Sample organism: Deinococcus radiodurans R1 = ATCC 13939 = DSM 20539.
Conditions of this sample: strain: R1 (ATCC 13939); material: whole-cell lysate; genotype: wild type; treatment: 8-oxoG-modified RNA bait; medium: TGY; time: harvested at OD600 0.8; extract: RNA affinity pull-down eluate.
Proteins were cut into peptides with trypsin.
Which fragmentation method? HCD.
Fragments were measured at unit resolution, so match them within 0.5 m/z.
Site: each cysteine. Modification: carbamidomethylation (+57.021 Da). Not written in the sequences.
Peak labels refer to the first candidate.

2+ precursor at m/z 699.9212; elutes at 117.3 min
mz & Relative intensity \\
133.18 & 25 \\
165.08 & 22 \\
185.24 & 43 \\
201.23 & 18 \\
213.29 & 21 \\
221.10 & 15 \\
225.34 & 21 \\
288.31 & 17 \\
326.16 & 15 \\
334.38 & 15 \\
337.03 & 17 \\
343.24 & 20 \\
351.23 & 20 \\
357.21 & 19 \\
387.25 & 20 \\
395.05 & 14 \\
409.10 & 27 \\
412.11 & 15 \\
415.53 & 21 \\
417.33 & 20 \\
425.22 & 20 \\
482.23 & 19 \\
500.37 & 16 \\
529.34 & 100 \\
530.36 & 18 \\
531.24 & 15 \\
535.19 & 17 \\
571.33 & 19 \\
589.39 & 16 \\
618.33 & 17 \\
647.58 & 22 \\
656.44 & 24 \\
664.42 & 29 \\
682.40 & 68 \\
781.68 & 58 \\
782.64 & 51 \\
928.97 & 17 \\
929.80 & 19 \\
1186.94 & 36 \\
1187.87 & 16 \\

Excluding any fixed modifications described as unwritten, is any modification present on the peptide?
No.

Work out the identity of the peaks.
387.25: y3; 500.37: y4; 571.33: y5; 343.24: y6++; 781.68: y7; 529.34: y9++; 1186.94: y10; 213.29: b2; 618.33: b5; 185.24: a2; 1187.87: y10 M+1

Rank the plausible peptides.
- VLEEFPLALLVR 99%

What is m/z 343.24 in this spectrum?
m/z: 343.24 | Ion: y6++ | Description: the last 6 residues (LALLVR), charge 2+

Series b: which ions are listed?
b2 and b5.

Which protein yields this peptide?
Maltooligosyltrehalose synthase (DR_0463, Q9RX52), residues 966 to 977.

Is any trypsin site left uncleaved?
Missed cleavages: none.